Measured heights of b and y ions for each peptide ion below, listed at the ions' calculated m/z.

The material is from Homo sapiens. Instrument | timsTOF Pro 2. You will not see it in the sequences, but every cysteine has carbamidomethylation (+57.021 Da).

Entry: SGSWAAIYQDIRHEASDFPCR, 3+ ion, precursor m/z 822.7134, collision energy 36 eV
418.172 (19) "b4"
489.209 (47) "b5"
560.246 (68) "b6"
579.271 (85) "y4"
674.836 (66) "b12++"
694.330 (85) "y11++"
751.844 (63) "y12++"
815.873 (69) "y13++"
852.367 (76) "y7"
897.405 (100) "y14++"
953.947 (36) "y15++"
989.465 (41) "y16++"
1024.984 (81) "y17++"
1118.024 (37) "y18++"

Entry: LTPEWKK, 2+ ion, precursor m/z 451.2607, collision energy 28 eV
275.208 (16) "y2"
461.287 (66) "y3"
590.330 (61) "y4"
687.382 (100) "y5"
755.409 (19) "b6"
788.430 (32) "y6"

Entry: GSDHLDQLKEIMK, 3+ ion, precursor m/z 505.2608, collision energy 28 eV
278.153 (9) "y2"
391.237 (100) "y3"
397.147 (9) "b4"
559.318 (29) "y9++"
625.258 (42) "b6"
761.459 (33) "y6"
866.400 (31) "b8"

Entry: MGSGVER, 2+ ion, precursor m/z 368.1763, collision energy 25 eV
276.101 (44) "b3"
304.162 (23) "y2"
403.230 (16) "y3"
460.251 (34) "y4"
547.283 (38) "y5"
604.305 (100) "y6"

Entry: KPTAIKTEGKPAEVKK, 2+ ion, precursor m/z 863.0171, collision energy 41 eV
275.208 (100) "y2"
374.276 (53) "y3"
398.240 (27) "b4"
511.324 (9) "b5"
639.419 (25) "b6"
671.409 (38) "y6"
856.525 (25) "y8"
869.509 (9) "b8"
1214.710 (40) "y11"

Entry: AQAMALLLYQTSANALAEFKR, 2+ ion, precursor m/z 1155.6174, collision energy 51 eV
402.181 (24) "b4"
450.282 (26) "y3"
473.218 (98) "b5"
579.325 (22) "y4"
586.302 (46) "b6"
699.386 (63) "b7"
812.470 (54) "b8"
948.526 (96) "y8"
1019.563 (33) "y9"
1103.592 (100) "b10"
1204.639 (76) "b11"
1335.702 (67) "y12"
1498.765 (28) "y13"
1611.849 (91) "y14"

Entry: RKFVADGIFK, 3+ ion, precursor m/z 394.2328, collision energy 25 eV
216.640 (50) "b3++"
285.203 (43) "b2"
294.181 (100) "y2"
531.340 (27) "b4"
579.314 (32) "y5"
650.351 (19) "y6"
717.404 (19) "b6"
774.426 (13) "b7"

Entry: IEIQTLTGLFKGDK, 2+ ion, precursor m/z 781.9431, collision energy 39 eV
243.134 (35) "b2"
356.218 (71) "b3"
447.256 (91) "y4"
484.277 (31) "b4"
585.324 (79) "b5"
594.325 (13) "y5"
707.409 (32) "y6"
764.430 (92) "y7"
865.478 (47) "y8"
978.562 (56) "y9"
1079.609 (14) "y10"
1207.668 (31) "y11"
1301.746 (13) "b12"
1320.752 (100) "y12"

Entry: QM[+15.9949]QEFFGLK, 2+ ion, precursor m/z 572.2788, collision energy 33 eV
317.218 (100) "y3"
464.287 (57) "y4"
533.202 (30) "b4"
611.355 (75) "y5"
740.398 (12) "y6"
868.456 (65) "y7"

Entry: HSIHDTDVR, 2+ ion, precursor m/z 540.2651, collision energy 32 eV
225.098 (5) "b2"
274.187 (100) "y2"
338.182 (27) "b3"
475.241 (25) "b4"
490.262 (40) "y4"
590.268 (10) "b5"
605.289 (39) "y5"
691.316 (8) "b6"
742.348 (20) "y6"
806.343 (25) "b7"
855.432 (4) "y7"
905.411 (5) "b8"
942.464 (24) "y8"

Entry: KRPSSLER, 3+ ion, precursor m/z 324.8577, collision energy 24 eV
209.126 (100) "y3++"
304.162 (34) "y2"
417.246 (40) "y3"
504.278 (44) "y4"
591.310 (96) "y5"
688.362 (44) "y6"